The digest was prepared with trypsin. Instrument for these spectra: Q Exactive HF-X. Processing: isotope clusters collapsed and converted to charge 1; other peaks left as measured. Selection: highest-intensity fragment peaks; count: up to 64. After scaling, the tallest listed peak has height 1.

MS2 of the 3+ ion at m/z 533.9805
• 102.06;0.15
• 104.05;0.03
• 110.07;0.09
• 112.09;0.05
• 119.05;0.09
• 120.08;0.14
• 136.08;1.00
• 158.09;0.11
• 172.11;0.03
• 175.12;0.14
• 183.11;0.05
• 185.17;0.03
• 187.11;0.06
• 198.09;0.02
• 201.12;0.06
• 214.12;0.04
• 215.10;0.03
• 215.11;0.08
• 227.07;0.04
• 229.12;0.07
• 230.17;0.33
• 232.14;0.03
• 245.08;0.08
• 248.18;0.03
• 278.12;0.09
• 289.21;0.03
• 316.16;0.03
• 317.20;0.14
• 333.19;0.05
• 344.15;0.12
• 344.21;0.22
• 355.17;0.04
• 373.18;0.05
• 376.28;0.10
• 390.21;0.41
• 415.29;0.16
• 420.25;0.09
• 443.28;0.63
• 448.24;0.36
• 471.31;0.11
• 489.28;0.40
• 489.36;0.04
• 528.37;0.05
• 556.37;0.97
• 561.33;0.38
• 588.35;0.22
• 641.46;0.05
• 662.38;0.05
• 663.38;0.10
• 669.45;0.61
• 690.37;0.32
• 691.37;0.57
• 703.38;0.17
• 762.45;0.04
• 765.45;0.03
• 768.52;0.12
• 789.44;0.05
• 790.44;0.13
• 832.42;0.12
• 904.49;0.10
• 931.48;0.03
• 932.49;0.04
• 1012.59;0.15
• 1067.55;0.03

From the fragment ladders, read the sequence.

Neutral mass 1598.920 Da (precursor m/z 533.9805, 3+).

y ladder as read from the C-terminus, with water plus a proton (19.018) as the base:
y1 175.12: +156.10 = R
y2 232.14: +57.02 = G
y3 333.19: +101.05 = T
y4 390.21: +57.02 = G
y5 489.28: +99.07 = V
y6 588.35: +99.07 = V
y7 703.38: +115.03 = D
y8 832.42: +129.04 = E
y9 931.48: +99.06 = V
From the final y ion to the whole peptide (MH+): 668.45 = residues left unassigned

b series | from N-terminus | start H+ (1.007):
b1 344.21: +343.20 = N with the terminal +229.16
b2 443.28: +99.07 = V
b3 556.37: +113.09 = L/I
b4 669.45: +113.08 = L/I
b5 768.52: +99.07 = V
b7 1012.59: +244.07 = a gap consistent with D + E, or M(+15.99) + P

Result: (tmt)-NVLIVEDVVGTGR, 1598.919 Da (calculated). Telling L from I takes more than these masses.

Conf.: 0.99
Fragment assignments: 102.06 -> immonium E; 112.09 -> immonium R-17; 158.09 -> y1-17; 175.12 -> y1; 187.11 -> internal DV-28; 201.12 -> internal VE-28; 215.10 -> internal DV; 215.11 -> y2-17; 227.07 -> internal ED-18; 229.12 -> internal VE; 230.17 -> cleaved tag; 232.14 -> y2; 245.08 -> internal ED; 316.16 -> y3-17; 333.19 -> y3; 344.15 -> internal VED; 344.21 -> b1; 373.18 -> y4-17; 390.21 -> y4; 415.29 -> a2; 443.28 -> b2; 489.28 -> y5; 528.37 -> a3; 556.37 -> b3; 588.35 -> y6; 641.46 -> a4; 669.45 -> b4; 703.38 -> y7; 768.52 -> b5; 832.42 -> y8; 931.48 -> y9; 1012.59 -> b7